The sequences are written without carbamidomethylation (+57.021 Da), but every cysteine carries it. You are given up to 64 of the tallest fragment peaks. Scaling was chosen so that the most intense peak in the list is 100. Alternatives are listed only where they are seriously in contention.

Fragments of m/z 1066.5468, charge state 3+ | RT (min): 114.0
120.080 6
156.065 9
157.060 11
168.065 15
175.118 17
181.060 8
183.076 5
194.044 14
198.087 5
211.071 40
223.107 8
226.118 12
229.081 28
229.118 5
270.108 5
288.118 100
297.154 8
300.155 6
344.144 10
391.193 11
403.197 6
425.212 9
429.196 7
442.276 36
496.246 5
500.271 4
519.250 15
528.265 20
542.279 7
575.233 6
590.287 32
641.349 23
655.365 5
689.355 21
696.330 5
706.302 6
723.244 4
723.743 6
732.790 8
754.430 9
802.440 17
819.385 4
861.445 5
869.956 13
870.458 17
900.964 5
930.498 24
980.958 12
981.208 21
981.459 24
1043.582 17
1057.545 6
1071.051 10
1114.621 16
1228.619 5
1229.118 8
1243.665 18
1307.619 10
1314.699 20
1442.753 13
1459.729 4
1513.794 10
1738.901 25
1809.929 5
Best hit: VEDLAILSTDPSFAPQAQAEALQLVAQTDR
Est. probability: 99%
Formula: C139H225N37O49
Monoisotopic mass: 3196.6252 Da
Precursor mass error: -2.1 ppm
Bonds covered: 21 of 29
From protein: Uncharacterized protein (NVIE_017570, A0A060HLC3)
Species: Nitrososphaera viennensis
Measured neutral mass: 3196.619 Da
Residues whose order the peaks leave open: V1-E2, L4-A5, S8-D10, P11-F13, P15-Q16, T28-D29
Annotated peaks:
120.08: imm(F)
175.12: y1+
226.12: int(PQ)
229.12: b2+
297.15: int(APQ)
300.16: int(DLA)
344.14: b3+
391.19: y3+
403.20: int(PSFA)
425.21: int(PQAQ)
429.20: int(EDLA)
500.27: a5+
519.25: y4+
528.27: b5+
590.29: y5+
641.35: b6+
689.36: y6+
754.43: b7+
802.44: y7+
861.45: y16-NH3++
869.96: y16++
870.46: y16++ iso1
930.50: y8+
1043.58: y9+
1057.55: b10+
1071.05: y20++
1114.62: y10+
1243.67: y11+
1314.70: y12+
1442.75: y13+
1459.73: b14+
1513.79: y14+
1738.90: y16+
1809.93: y17+

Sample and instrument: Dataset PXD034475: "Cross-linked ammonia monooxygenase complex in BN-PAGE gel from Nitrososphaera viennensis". The analysed material came from Nitrososphaera viennensis EN76. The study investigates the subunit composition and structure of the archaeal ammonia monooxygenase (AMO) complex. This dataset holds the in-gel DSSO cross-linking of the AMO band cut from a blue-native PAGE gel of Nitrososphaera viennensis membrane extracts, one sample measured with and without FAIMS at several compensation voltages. Recorded for this sample: strain: EN76; material: membrane protein complex (ammonia monooxygenase band); treatment: DSSO cross-linking; medium: freshwater medium with ammonium chloride and pyruvate, continuous culture; extract: DDM membrane extract, BN-PAGE band 7. The protease here was trypsin. MS2 spectra: HCD, acquired on Q Exactive HF.